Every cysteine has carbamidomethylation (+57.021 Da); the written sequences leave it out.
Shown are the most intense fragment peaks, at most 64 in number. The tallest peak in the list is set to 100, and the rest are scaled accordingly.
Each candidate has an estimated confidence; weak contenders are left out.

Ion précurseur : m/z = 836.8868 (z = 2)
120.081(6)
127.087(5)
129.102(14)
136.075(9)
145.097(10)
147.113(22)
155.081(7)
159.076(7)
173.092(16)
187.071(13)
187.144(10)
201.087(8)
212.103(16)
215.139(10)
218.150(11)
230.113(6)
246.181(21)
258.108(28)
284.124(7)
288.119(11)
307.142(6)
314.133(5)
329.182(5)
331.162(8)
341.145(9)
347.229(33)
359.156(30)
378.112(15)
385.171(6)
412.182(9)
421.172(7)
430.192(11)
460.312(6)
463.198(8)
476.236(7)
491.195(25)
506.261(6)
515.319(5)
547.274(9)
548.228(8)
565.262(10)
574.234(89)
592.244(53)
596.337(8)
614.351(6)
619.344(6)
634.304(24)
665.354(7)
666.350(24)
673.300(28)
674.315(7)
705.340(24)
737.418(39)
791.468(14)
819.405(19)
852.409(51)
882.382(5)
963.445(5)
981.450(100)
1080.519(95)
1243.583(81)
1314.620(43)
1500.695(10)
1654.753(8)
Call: ATGEAYVEFASAEEAK
Confidence: near certain
Other contenders: none in contention
Formula: C73H109N17O28
Bond coverage: 13 of 15
Protein match: Heterogeneous nuclear ribonucleoprotein H2-like isoform X1 (LOC107781187, A0A1S3YYS2)
Location: 216-231
Measured neutral mass: 1671.759 Da
What each peak is: 147.11 is y(1) | 218.15 is y(2) | 476.24 is y(4) | 547.27 is y(5) | 634.30 is y(6) | 705.34 is y(7) | 852.41 is y(8) | 981.45 is y(9) | 1080.52 is y(10) | 1243.58 is y(11) | 1314.62 is y(12) | 1500.70 is y(14) | 173.09 is b(2) | 230.11 is b(3) | 359.16 is b(4) | 430.19 is b(5) | 129.10 is y(1)-18 | 329.18 is y(3)-18 | 963.45 is y(9)-18 | 155.08 is b(2)-18 | 212.10 is b(3)-18 | 341.15 is b(4)-18 | 412.18 is b(5)-18 | 674.32 is b(7)-18 | 145.10 is a(2) | 331.16 is a(4) | 159.08 is int TG | 187.07 is int GE | 201.09 is int EA | 258.11 is int GEA | 288.12 is int TGE | 421.17 is int GEAY | 120.08 is imm. F | 136.08 is imm. Y

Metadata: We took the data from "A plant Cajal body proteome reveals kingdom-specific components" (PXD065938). The origin of the sample is Nicotiana benthamiana. Sample details: material: leaf nuclear fractions and isolated Cajal bodies; extract: fluorescence-activated sorted nuclei and particles, crosslink reversed; method: label-free, Orbitrap Exploris 480, top20 HCD; pooled peak list. Proteolysis: trypsin. Peaks come from MaxQuant's processed lists, in which most multiply charged fragments are given as 1+.